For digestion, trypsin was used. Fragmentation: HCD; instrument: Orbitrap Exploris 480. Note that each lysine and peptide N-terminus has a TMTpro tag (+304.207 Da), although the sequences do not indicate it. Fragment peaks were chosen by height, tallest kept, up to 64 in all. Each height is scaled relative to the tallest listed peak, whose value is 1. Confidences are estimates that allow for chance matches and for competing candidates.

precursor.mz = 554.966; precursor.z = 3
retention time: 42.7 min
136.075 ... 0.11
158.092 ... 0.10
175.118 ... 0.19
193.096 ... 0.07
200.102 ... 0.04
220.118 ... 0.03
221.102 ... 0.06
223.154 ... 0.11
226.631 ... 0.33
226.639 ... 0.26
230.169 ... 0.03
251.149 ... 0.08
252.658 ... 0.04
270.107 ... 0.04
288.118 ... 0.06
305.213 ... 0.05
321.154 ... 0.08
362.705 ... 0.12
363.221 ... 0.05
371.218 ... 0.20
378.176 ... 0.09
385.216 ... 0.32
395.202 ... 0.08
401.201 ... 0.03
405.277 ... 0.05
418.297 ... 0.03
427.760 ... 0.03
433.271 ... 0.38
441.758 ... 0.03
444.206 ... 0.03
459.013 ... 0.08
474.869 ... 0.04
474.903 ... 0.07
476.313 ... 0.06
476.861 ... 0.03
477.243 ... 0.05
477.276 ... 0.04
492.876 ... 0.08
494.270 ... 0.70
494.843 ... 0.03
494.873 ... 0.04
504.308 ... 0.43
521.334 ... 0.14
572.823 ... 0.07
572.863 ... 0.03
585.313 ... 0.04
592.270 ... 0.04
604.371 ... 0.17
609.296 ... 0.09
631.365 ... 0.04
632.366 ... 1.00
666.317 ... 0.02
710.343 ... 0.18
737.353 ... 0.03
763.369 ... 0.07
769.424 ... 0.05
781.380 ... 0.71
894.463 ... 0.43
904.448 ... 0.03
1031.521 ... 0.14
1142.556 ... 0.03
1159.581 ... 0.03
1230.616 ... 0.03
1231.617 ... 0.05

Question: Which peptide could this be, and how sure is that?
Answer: QAQHLATDVGYR (near certain, 99%)

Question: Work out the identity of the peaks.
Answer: [(136.075, "imm. Y"), (158.092, "y1-NH3"), (175.118, "y1"), (200.102, "internal AQ"), (223.154, "internal HL-CO"), (251.149, "internal HL"), (270.107, "internal ATD-H2O"), (288.118, "internal ATD"), (305.213, "cleaved tag"), (321.154, "y2-NH3"), (378.176, "y3-NH3"), (385.216, "b4^2"), (395.202, "y3"), (401.201, "internal LATD"), (405.277, "a1"), (433.271, "b1"), (441.758, "b5^2"), (476.313, "a2"), (477.243, "y4-NH3"), (477.276, "b6^2"), (494.270, "y4"), (504.308, "b2"), (585.313, "b8^2"), (592.270, "y5-NH3"), (604.371, "a3"), (609.296, "y5"), (632.366, "b3"), (710.343, "y6"), (763.369, "y7-H2O"), (769.424, "b4"), (781.380, "y7"), (894.463, "y8"), (1031.521, "y9"), (1142.556, "y10-NH3"), (1159.581, "y10"), (1230.616, "y11"), (1231.617, "y11 13C")]

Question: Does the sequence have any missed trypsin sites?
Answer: None.

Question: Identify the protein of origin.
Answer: Nebulin-related-anchoring protein (Nrap, Q80XB4), residues 882 to 893.